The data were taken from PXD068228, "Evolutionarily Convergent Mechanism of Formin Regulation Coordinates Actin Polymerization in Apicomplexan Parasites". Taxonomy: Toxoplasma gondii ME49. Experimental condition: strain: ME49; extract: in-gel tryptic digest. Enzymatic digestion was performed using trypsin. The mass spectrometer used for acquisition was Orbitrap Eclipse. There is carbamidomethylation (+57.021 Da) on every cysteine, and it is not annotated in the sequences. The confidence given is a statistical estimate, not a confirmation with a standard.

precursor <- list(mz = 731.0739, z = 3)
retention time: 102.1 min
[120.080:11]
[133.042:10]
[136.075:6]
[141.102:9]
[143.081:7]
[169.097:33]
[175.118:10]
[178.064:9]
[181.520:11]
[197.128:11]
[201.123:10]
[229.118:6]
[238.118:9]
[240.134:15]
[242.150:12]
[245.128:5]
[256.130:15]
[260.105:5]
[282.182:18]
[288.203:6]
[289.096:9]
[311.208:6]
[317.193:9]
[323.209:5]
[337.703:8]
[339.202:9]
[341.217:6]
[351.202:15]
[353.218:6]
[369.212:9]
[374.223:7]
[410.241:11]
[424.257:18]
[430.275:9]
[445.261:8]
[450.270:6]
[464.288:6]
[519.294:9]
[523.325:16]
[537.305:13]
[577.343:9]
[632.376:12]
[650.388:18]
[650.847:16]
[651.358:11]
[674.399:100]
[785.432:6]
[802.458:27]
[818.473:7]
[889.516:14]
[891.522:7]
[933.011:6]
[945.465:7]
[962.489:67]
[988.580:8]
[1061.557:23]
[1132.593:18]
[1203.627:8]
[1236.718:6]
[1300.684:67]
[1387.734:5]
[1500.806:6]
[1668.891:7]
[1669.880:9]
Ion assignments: y1 = 175.118, y3 = 317.193, y4 = 430.275, y5 = 577.343, y6 = 674.399, y6(2+) = 337.703, y7 = 802.458, y8 = 962.489, y9 = 1061.557, y10 = 1132.593, y11 = 1203.627, y12 = 1300.684, y12(2+) = 650.847, y14 = 1500.806, y16 = 1668.891, b2 = 143.081, b3 = 242.150, b4 = 339.202, b5 = 410.241, b6 = 523.325, b10 = 891.522, b11 = 988.580, y7-NH3 = 785.432, y8-NH3 = 945.465, a4 = 311.208, internal-PA-CO = 141.102, internal-PA = 169.097, internal-VP = 197.128, internal-SL = 201.123, internal-PAS-H2O = 238.118, internal-PAA = 240.134, internal-PF = 245.128, internal-PAS = 256.130, internal-VC = 260.105, internal-PAL = 282.182, internal-CQ = 289.096, internal-ALPA = 353.218, internal-LPAS = 369.212, internal-PALPA = 450.270, internal-PALPAS = 537.305, imm F = 120.080, imm C(cam) = 133.042, y16 13C = 1669.880
Candidates:
  AAVPALPASLPAAVCQPFLAAR - 99%
PTMs: only the fixed ones | Molecular formula: C100H163N27O26S | Error: +0.7 ppm | Explained intensity: 78% | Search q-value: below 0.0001 | Observed mass: 2190.200 Da